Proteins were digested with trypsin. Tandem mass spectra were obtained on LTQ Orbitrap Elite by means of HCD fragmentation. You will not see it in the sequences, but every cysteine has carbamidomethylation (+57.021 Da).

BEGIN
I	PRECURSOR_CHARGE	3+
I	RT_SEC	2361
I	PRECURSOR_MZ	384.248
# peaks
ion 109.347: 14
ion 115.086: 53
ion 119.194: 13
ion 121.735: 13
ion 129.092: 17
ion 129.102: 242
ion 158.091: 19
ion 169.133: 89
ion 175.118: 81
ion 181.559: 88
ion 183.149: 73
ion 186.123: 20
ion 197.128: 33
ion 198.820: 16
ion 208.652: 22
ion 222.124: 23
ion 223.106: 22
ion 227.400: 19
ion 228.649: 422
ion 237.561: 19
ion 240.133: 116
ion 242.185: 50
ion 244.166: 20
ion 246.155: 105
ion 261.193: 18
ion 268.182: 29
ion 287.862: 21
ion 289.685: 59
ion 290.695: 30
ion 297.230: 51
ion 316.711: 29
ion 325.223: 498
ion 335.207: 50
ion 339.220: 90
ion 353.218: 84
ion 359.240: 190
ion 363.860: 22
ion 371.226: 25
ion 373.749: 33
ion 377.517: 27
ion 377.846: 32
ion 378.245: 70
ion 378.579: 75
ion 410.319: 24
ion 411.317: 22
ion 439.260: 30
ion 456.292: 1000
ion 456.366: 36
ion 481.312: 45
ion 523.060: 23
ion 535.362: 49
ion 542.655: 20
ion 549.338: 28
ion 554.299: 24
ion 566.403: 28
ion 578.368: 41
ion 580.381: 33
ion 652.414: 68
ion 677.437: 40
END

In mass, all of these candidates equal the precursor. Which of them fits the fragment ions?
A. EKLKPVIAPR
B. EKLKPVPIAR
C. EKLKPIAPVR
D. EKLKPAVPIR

Answer: B
Series b and y, matched ions: 5 for A, 7 for B, 4 for C and 3 for D.

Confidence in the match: confident, 99%
Fragment ions: 175.118 -> y1, 246.155 -> y2, 359.240 -> y3, 456.292 -> y4, 228.649 -> y4(2+), 652.414 -> y6, 371.226 -> b3, 158.091 -> y1-17, 439.260 -> y4-17, 240.133 -> b2-18, 353.218 -> b3-18, 481.312 -> b4-18, 578.368 -> b5-18, 289.685 -> b5-18(2+), 677.437 -> b6-18, 339.220 -> b6-18(2+), 378.245 -> prec-18(3+), 169.133 -> int PV-28, 197.128 -> int PV, 242.185 -> int KL, 325.223 -> int KPV, 378.579 -> prec-18(3+) M+1